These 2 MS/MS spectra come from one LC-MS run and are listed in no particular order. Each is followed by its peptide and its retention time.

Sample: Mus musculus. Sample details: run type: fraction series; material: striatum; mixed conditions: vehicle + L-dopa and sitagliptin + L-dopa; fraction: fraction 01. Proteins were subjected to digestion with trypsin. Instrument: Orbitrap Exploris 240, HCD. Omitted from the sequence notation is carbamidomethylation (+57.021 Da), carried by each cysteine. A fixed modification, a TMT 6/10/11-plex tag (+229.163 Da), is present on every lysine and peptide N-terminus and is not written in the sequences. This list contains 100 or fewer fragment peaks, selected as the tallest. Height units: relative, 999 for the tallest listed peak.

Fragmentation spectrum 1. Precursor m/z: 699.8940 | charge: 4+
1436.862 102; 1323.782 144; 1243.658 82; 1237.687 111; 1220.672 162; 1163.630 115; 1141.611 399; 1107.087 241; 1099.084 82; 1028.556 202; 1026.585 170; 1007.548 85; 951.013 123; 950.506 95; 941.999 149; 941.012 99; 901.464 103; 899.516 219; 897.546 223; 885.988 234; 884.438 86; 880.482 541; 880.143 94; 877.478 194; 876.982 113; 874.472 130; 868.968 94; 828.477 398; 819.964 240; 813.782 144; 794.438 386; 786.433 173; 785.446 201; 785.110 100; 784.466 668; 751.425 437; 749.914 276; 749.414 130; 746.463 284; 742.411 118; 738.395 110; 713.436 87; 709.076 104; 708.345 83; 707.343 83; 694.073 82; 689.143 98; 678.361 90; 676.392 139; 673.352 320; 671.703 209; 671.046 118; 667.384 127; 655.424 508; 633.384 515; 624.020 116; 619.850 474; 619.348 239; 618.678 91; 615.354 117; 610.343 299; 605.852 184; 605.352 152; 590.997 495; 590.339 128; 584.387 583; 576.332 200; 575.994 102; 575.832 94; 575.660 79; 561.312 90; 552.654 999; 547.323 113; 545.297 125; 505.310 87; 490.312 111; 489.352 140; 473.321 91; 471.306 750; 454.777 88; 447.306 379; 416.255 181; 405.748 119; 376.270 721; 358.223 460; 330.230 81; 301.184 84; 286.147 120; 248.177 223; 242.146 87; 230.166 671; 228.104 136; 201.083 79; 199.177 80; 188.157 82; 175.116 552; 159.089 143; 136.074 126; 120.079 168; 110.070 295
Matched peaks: 175.116 = y(1), 416.255 = y(3), 545.297 = y(4), 673.352 = y(5), 786.433 = y(6), 899.516 = y(7), 1028.556 = y(8), 828.477 = y(11)²⁺, 552.654 = y(11)³⁺, 885.988 = y(12)²⁺, 590.997 = y(12)³⁺, 950.506 = y(13)²⁺, 671.703 = y(14)³⁺, 1107.087 = y(16)²⁺, 738.395 = y(16)³⁺, 1163.630 = y(17)²⁺, 813.782 = y(18)³⁺, 358.223 = b(1), 471.306 = b(2), 584.387 = b(3), 655.424 = b(4), 784.466 = b(5), 897.546 = b(6), 1026.585 = b(7), 1141.611 = b(8), 590.339 = b(11)³⁺, 671.046 = b(13)³⁺, 751.425 = b(15)³⁺, 794.438 = b(16)³⁺, 286.147 = y(2)-NH3, 819.964 = y(11)-NH3²⁺, 876.982 = y(12)-H2O²⁺, 877.478 = y(12)-NH3²⁺, 941.999 = y(13)-NH3²⁺, 941.012 = b(12)-NH3²⁺, 330.230 = a(1), 201.083 = int AE, 242.146 = int LQ, 230.166 = tag ion, 951.013 = y(13)²⁺ iso1
Match: QLIAELEN[Deamidated]KNREILQEIQR - 98%
Eluted at 79.6 min

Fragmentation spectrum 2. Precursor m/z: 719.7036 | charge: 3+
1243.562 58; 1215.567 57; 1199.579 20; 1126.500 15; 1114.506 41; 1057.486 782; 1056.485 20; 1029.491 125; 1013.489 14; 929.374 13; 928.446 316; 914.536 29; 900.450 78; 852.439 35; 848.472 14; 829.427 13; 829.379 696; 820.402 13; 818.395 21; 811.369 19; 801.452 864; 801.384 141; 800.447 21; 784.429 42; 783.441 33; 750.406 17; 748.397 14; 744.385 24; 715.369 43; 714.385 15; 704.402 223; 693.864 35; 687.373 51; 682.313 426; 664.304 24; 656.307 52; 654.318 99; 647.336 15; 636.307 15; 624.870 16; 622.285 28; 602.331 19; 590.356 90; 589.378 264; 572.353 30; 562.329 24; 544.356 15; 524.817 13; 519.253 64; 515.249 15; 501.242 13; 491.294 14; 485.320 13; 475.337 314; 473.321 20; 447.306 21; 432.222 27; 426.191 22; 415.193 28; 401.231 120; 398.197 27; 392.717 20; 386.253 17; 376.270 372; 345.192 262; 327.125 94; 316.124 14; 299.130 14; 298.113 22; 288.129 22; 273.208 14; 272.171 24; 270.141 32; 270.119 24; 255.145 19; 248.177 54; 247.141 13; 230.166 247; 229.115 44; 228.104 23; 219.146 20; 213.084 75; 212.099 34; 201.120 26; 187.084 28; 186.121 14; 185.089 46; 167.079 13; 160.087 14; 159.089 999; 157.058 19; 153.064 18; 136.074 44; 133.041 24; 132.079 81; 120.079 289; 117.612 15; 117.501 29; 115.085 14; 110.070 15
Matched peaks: 376.270 = y(1), 475.337 = y(2), 589.378 = y(3), 704.402 = y(4), 801.452 = y(5), 401.231 = y(5)²⁺, 914.536 = y(6), 345.192 = b(1), 432.222 = b(2), 519.253 = b(3), 682.313 = b(4), 829.379 = b(5), 928.446 = b(6), 1057.486 = b(7), 1243.562 = b(8), 572.353 = y(3)-NH3, 687.373 = y(4)-NH3, 784.429 = y(5)-NH3, 392.717 = y(5)-NH3²⁺, 415.193 = b(2)-NH3, 501.242 = b(3)-H2O, 664.304 = b(4)-H2O, 811.369 = b(5)-H2O, 654.318 = a(4), 801.384 = a(5), 900.450 = a(6), 1029.491 = a(7), 1215.567 = a(8), 185.089 = int PN[Deamidated]-CO, 201.120 = int VE-CO, 213.084 = int PN[Deamidated], 219.146 = int FV-CO, 229.115 = int VE, 247.141 = int FV, 288.129 = int EW-CO, 298.113 = int EW-H2O, 316.124 = int EW, 327.125 = int PN[Deamidated]N, 426.191 = int PN[Deamidated]NV, 120.079 = F immonium, 136.074 = Y immonium, 159.089 = W immonium, 230.166 = tag ion
Match: N[Deamidated]SSYFVEWIPN[Deamidated]NVK - 85%; or N[Deamidated]SSYFVEWIPNN[Deamidated]VK - 10%
Too few site-determining ions to place the modification firmly.
Eluted at 107.0 min